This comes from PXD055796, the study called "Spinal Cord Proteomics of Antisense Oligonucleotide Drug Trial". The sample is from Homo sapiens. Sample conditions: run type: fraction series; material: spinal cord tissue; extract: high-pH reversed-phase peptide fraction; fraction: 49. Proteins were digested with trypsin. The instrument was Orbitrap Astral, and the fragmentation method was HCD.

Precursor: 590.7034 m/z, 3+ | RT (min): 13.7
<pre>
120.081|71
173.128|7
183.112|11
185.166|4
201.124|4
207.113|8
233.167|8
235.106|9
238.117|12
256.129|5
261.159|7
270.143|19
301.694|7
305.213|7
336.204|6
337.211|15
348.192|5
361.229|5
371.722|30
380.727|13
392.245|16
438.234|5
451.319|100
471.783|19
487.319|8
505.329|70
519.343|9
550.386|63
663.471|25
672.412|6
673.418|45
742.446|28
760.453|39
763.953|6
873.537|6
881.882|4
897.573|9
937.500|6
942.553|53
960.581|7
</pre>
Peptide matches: {"(tmtpro)-SLPASLSFLVK(tmtpro)": "99%"}
Mods: a TMTpro tag on the N-terminus and a TMTpro tag on K11
Calculated mass: 1769.0948 Da
Mass error: -3.6 ppm
Share of listed intensity explained: 79%
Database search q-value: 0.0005
Protein match: Protein scribble homolog (SCRIB, Q14160)
Organism: Homo sapiens
Neutral mass: 1769.088 Da
Stretches of unproven order: P3-A4
What each peak is:
451.319 → y1
120.081 → F immonium
505.329 → b2
550.386 → y2
942.553 → b7-H2O
673.418 → b4
760.453 → b5
742.446 → b5-H2O
663.471 → y3
392.245 → b1
238.117 → internal PAS-H2O
183.112 → internal SL-H2O
897.573 → y5
235.106 → internal SF
487.319 → b2-H2O
207.113 → internal SF-CO
261.159 → internal FL
173.128 → internal SL-CO
960.581 → b7
305.213 → whole tag
873.537 → b6
348.192 → internal LSF
256.129 → internal PAS
201.124 → internal SL